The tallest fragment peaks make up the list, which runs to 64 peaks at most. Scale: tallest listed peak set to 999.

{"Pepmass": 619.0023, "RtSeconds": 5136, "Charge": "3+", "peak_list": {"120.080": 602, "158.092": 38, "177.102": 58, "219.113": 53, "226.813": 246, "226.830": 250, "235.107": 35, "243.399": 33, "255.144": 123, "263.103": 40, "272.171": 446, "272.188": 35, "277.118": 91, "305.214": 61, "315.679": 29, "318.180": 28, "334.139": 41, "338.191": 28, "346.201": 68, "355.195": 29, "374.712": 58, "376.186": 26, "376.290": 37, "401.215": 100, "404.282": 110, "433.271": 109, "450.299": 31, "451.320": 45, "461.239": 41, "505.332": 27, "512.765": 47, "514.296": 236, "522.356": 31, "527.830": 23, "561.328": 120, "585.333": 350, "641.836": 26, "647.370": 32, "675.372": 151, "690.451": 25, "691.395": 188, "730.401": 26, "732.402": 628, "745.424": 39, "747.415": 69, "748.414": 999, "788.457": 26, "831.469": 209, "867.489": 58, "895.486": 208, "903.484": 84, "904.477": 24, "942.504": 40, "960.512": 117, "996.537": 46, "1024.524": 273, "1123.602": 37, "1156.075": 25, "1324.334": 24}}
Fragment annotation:
  272.171 y2 +PR
  401.215 y3 +E
  514.296 y4 +L
  585.333 y5 +A
  732.402 y6 +F
  831.469 y7 +V
  960.512 y8 +E
  404.282 b1 +(+304.21)-V
  505.332 b2 +T
  691.395 b4 +DA
  748.414 b5 +G
  895.486 b6 +F
  1024.524 b7 +E
  1123.602 b8 +V
  158.092 y1-NH3
  255.144 y2-NH3
  942.504 y8-H2O
  730.401 b5-H2O
  376.290 a1
  867.489 a6
  996.537 a7
  219.113 internal FA
  277.118 internal FE
  318.180 internal VFA
  334.139 internal GFE
  376.186 internal FEV
  461.239 internal FALE
  120.080 immonium F
  305.214 tag ion
Putative peptide: (+304.21)-VTDAGFEVFALEPR, near certain
PTMs: a TMTpro tag on the N-terminus
Elemental formula: C79[13C]7H132N18[15N]2O25
Precursor error: +0.1 ppm
Bonds covered: 11 of 13
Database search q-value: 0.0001
Precursor neutral mass: 1853.985 Da
Order taken from the database: D3-A4, P13-R14

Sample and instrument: The peptides come from proteins digested with trypsin. The mass spectrometer was Orbitrap Fusion Lumos.